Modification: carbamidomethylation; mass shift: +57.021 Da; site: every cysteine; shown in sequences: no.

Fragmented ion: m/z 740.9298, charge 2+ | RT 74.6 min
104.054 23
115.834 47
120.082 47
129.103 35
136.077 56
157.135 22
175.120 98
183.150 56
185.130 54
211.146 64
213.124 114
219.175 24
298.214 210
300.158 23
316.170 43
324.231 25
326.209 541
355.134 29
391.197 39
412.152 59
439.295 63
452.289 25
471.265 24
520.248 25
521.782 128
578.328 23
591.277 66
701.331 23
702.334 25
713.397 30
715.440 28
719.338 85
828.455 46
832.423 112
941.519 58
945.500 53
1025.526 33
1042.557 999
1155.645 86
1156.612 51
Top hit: [Formyl]-IALLPLLQAETDR
Match confidence: 0.85
Lower-ranked matches: none close
Molecular formula: C66H113N17O21
Precursor error: +10.4 ppm
Bonds covered: 9 of 12
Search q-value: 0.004
Species: Homo sapiens
Stretches of unproven order: I1-A2, A9-E10, T11-D12
Fragment annotation:
- y(1), 175.12
- y(3), 391.20
- y(5), 591.28
- y(6), 719.34
- y(7), 832.42
- y(8), 945.50
- y(9), 1042.56
- y(9)++, 521.78
- y(10), 1155.65
- y(10)++, 578.33
- b(2), 213.12
- b(3), 326.21
- b(4), 439.30
- y(6)-H2O, 701.33
- y(9)-NH3, 1025.53
- a(2), 185.13
- a(3), 298.21
- internal LP-CO, 183.15
- internal LP, 211.15
- internal LLP, 324.23
- internal PLLQ, 452.29

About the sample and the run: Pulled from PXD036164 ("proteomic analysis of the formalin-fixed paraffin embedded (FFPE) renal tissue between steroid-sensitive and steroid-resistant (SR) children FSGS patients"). Source species: Homo sapiens. Experimental condition: material: kidney biopsy, formalin-fixed paraffin-embedded; clinical group: focal segmental glomerulosclerosis (children). Protease for the digest: trypsin. Recorded with HCD fragmentation (instrument: Q Exactive HF).